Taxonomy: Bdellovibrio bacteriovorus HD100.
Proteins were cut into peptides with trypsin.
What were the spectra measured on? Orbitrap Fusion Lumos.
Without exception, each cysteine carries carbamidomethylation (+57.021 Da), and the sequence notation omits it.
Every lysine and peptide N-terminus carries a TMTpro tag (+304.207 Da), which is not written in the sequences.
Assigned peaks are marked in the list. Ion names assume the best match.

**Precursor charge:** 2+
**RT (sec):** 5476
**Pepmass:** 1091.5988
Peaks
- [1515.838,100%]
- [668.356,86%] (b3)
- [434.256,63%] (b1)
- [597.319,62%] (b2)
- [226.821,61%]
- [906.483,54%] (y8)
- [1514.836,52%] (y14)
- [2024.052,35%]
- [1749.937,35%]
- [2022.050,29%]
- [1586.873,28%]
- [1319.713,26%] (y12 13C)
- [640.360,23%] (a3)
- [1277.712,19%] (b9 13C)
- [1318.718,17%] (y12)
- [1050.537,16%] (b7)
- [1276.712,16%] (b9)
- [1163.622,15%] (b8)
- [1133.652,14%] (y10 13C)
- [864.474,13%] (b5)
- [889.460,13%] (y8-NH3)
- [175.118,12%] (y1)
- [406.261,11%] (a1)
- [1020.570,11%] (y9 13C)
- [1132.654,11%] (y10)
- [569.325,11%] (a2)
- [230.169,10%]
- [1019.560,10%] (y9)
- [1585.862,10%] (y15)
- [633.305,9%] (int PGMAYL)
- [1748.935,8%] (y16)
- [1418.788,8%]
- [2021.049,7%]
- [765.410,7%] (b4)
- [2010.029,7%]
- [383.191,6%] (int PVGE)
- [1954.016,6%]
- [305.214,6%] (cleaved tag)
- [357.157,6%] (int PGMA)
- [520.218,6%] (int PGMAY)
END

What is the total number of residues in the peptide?
A total of 17 residues.

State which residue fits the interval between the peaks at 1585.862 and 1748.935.
The step is 163.073; tyrosine (Y) has residue mass 163.063 and matches it.

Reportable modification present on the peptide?
Negative.

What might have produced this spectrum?
EYAPVGELIPGMAYLVR, near certain, 99%

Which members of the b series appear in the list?
b1, b2, b3, b4, b5, b7, b8 and b9.

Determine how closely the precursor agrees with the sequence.
Theoretical m/z 1091.5987; mass error +0.1 ppm.